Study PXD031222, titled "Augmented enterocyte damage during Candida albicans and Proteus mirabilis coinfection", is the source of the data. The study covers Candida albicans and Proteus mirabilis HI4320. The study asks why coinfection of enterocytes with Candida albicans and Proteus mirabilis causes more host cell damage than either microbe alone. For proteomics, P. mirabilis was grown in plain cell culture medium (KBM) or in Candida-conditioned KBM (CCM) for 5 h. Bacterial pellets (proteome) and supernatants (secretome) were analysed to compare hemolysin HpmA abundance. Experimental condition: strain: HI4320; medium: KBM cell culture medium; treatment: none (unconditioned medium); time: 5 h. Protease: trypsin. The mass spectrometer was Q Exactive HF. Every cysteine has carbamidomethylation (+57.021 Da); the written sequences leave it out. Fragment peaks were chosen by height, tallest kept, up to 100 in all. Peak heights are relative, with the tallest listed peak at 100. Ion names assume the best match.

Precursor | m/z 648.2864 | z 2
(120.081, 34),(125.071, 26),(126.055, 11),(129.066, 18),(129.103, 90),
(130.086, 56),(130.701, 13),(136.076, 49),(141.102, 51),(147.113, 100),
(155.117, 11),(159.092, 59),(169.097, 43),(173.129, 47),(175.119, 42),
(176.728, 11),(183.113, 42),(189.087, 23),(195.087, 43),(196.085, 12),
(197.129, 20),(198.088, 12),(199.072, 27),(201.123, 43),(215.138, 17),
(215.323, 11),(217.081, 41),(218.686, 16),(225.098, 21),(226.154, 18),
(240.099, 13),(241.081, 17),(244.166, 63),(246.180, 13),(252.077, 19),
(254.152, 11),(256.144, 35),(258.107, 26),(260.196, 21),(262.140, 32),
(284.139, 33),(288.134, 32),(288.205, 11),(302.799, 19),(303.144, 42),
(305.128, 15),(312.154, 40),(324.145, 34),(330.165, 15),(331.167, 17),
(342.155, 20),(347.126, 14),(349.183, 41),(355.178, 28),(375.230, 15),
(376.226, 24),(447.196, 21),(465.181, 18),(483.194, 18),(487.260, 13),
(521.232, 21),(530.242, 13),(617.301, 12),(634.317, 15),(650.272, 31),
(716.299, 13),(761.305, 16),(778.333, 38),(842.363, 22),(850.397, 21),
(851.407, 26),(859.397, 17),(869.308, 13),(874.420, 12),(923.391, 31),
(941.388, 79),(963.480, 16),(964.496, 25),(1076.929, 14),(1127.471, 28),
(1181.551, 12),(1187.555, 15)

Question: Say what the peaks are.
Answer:
  175.119 y1 +R
  349.183 y3 +SS
  521.232 y5 +GD
  650.272 y6 +E
  778.333 y7 +Q
  941.388 y8 +Y
  1127.471 y9 +W
  169.097 b2 +AP
  355.178 b3 +W
  761.305 y7-NH3
  923.391 y8-H2O
  141.102 a2
  136.076 immonium Y
  159.092 immonium W

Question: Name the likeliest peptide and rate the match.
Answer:
- APWYQEGDSSR	very strong, 99%

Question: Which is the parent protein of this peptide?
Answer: dTDP-fucosamine acetyltransferase (rffC, B4F1W3, Proteus mirabilis), residues 117 to 127.

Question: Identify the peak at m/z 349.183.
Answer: Identity of m/z 349.183: y3 - the last 3 residues (SSR), charge 1+.

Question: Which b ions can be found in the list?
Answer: b2 and b3.